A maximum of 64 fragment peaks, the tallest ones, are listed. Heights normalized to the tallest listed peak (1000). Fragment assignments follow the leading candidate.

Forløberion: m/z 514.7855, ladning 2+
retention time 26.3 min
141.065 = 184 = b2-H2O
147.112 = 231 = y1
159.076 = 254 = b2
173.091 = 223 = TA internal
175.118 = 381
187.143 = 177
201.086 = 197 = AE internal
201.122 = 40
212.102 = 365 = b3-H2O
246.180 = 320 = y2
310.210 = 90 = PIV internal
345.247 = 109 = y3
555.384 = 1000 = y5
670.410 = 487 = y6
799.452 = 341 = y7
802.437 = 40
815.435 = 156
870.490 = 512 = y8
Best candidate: GTAEDPIVVK - 99%
Modifications: none
Mass error: +1.4 ppm
Intensity explained: 84%
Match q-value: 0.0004

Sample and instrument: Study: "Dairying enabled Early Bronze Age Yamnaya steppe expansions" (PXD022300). Sample conditions: organism: Homo sapiens; material: dental calculus (ancient). The enzyme used for digestion was trypsin. The peptides were measured on Q Exactive HF.